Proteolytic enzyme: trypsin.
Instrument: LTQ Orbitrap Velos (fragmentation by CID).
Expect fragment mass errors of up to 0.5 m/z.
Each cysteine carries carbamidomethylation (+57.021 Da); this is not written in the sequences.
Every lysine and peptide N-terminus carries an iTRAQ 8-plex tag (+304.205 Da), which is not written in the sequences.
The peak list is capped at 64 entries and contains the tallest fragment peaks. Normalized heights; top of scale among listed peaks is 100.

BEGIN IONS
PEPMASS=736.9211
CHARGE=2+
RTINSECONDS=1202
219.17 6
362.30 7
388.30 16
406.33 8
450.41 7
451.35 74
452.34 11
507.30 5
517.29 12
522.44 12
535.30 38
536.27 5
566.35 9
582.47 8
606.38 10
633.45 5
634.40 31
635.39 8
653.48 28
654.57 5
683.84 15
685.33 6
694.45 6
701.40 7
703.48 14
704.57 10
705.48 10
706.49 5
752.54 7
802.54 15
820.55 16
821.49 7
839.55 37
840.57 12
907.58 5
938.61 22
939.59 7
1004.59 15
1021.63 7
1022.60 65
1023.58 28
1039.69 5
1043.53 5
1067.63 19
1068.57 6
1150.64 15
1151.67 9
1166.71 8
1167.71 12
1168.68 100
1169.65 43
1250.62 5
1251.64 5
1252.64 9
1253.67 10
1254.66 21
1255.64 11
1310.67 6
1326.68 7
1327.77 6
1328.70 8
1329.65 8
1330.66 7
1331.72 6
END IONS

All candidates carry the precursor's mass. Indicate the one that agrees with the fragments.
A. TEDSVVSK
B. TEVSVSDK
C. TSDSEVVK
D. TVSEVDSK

Option: B; peptide: TEVSVSDK. Matching the b and y ions to the spectrum gives 6 for A, 13 for B, 4 for C and 7 for D.

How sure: 99%
Peak annotations: {"451.35": "y1", "1022.60": "b7", "535.30": "b2", "839.55": "y5", "634.40": "b3", "1023.58": "b7 13C", "653.48": "y3", "938.61": "y6", "1067.63": "y7", "820.55": "b5", "802.54": "b5-H2O", "1004.59": "b7-H2O", "703.48": "b4-H2O", "840.57": "y5 13C", "517.29": "b2-H2O", "452.34": "y1 13C", "606.38": "a3", "566.35": "y2", "406.33": "b1", "752.54": "y4", "939.59": "y6 13C", "1068.57": "y7 13C", "654.57": "y3 13C", "536.27": "b2 13C", "507.30": "a2", "907.58": "b6"}